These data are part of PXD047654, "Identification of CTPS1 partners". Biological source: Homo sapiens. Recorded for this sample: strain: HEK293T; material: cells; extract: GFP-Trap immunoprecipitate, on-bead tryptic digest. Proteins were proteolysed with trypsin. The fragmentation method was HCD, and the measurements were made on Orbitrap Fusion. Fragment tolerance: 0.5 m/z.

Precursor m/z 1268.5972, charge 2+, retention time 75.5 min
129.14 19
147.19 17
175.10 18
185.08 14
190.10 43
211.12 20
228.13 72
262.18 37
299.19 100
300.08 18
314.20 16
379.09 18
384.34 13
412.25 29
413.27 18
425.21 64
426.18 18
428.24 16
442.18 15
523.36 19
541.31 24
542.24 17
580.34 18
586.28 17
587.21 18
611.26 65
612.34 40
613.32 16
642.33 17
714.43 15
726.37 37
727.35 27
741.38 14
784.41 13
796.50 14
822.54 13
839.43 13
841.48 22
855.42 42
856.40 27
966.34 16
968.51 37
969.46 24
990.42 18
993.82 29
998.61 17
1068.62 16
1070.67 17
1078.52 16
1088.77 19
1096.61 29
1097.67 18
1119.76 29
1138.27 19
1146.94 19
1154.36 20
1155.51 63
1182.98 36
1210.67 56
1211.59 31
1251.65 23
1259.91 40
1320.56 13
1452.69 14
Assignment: VQALEEANNDLENKIQ(+0.98)DWYDK
Confidence: 0.95
Mods: deamidation on Q16; Bonds covered: 15 of 20; Source protein: Keratin, type I cytoskeletal 9 (KRT9, P35527); Position in protein: 171-191; Observed mass: 2535.180 Da; Residues whose order the peaks leave open: V1-Q2, E6-A7, L11-E12, I15-Q16
Ion assignments:
* 147.19 = y1
* 262.18 = y2
* 425.21 = y3
* 611.26 = y4
* 726.37 = y5
* 968.51 = y7
* 1096.61 = y8
* 1210.67 = y9
* 1452.69 = y11
* 784.41 = y12^2
* 998.61 = y16^2
* 1119.76 = y18^2
* 1155.51 = y19^2
* 228.13 = b2
* 299.19 = b3
* 412.25 = b4
* 541.31 = b5
* 741.38 = b7
* 969.46 = b9
* 1138.27 = b19^2
* 129.14 = y1-18
* 1078.52 = y8-18
* 211.12 = b2-17
* 523.36 = b5-18
* 384.34 = a4
* 642.33 = a6
* 841.48 = y13^2 or b15^2
* 855.42 = b8 or y6
* 1259.91 = parent-18^2
* 426.18 = y3+i
* 1097.67 = y8+i
* 1211.59 = y9+i